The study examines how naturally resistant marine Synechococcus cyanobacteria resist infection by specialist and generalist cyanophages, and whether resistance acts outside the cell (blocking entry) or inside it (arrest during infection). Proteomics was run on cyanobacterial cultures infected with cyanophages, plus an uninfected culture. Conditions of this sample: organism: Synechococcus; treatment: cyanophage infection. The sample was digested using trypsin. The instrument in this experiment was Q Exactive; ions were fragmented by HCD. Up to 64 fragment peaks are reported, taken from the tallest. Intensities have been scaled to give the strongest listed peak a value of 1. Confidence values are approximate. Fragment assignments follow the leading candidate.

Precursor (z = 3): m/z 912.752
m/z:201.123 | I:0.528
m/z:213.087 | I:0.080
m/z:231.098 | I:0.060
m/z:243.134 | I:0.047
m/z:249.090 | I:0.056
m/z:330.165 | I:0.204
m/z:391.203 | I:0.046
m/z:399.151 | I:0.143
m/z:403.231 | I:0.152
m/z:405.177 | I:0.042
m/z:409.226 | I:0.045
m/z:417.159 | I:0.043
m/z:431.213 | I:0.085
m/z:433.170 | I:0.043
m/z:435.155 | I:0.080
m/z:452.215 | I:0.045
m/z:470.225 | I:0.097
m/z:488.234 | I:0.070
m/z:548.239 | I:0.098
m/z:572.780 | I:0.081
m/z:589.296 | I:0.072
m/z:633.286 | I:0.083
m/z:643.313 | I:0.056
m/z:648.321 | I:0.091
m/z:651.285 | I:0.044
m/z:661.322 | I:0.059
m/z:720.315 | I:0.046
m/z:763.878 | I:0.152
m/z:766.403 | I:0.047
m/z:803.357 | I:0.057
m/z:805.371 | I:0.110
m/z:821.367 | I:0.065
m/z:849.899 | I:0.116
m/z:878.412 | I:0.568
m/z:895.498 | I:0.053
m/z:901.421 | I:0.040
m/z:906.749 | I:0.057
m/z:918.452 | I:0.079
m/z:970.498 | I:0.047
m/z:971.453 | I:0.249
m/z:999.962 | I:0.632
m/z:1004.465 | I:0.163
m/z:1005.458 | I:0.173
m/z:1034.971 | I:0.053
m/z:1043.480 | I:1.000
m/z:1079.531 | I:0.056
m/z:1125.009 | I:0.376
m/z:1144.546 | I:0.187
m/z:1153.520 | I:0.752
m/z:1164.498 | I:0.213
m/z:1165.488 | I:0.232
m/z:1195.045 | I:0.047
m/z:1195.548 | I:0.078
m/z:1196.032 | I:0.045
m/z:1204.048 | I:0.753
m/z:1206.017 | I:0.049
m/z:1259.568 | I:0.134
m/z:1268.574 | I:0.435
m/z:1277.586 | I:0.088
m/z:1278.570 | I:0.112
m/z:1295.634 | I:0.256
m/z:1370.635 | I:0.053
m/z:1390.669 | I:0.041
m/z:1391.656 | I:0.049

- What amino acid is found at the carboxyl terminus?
  That is arginine (R).

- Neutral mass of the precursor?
  A neutral mass of 2735.234 Da follows from (m/z − 1.00728) × 3.

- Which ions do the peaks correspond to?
  201.123 b2; 213.087 ET-H2O internal; 231.098 ET internal; 243.134 LE internal; 330.165 b3; 403.231 y3; 431.213 b4; 470.225 b5-H2O; 488.234 b5; 572.780 y10^2; 589.296 y5; 633.286 b6-H2O; 720.315 b7-H2O; 763.878 y13^2; 805.371 y7; 849.899 y15^2; 878.412 y16^2; 901.421 y8-NH3; 906.749 prec-H2O^3; 918.452 y8; 971.453 y17^2; 999.962 y18^2; 1034.971 y19-NH3^2; 1043.480 y19^2; 1125.009 y20^2; 1144.546 y10; 1153.520 y21^2; 1195.045 y22-H2O^2; 1195.548 y22-H2O^2 iso1; 1204.048 y22^2; 1259.568 y23-H2O^2; 1268.574 y23^2; 1370.635 y12

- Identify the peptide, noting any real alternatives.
  1. SLETGYSGWGGDRPEPELSEADIDR | very strong

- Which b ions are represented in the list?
  b2, b3, b4 and b5.

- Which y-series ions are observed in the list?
  y3, y5, y7, y8, y10, y12, y13, y15, y16, y17, y18, y19, y20, y21, y22 and y23.

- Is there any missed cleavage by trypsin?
  None were missed.